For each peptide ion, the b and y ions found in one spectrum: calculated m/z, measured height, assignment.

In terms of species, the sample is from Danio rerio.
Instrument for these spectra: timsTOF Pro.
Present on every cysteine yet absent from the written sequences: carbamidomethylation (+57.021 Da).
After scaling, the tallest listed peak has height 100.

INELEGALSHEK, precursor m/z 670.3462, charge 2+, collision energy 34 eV
228.134 66 b2
276.155 7 y2
357.177 100 b3
413.214 50 y3
470.261 31 b4
500.246 51 y4
599.304 35 b5
613.330 73 y5
656.325 16 b6
684.367 20 y6
727.362 18 b7
741.389 85 y7
840.446 17 b8
870.432 32 y8
927.478 14 b9
983.516 19 y9
1112.558 21 y10
1226.601 18 y11

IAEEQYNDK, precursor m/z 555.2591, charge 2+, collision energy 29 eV
262.140 45 y2
314.171 14 b3
376.183 47 y3
443.214 61 b4
539.246 100 y4
571.272 97 b5
667.305 75 y5
796.347 14 y6
925.390 67 y7
996.427 31 y8

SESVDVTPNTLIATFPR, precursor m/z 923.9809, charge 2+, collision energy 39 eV
304.114 95 b3
403.182 47 b4
419.240 61 y3
518.209 95 b5
520.288 63 y4
591.325 73 y5
617.278 92 b6
704.409 34 y6
718.325 100 b7
817.493 77 y7
929.421 15 b9
1030.469 52 b10
1032.584 35 y9
1129.636 90 y10
1143.553 56 b11
1230.684 37 y11
1329.753 19 y12
1444.779 15 y13

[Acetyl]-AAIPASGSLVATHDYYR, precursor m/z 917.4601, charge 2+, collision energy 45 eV
298.176 44 b3
338.182 67 y2
395.229 16 b4
501.246 18 y3
616.273 41 y4
753.331 57 y5
854.379 75 y6
925.416 100 y7
1024.485 64 y8
1536.744 15 y14

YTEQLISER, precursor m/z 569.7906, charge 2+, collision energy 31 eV
265.118 68 b2
304.162 18 y2
391.194 100 y3
394.161 34 b3
504.278 74 y4
522.219 33 b4
617.362 90 y5
635.304 17 b5
745.420 39 y6
748.388 5 b6
874.463 27 y7
975.511 28 y8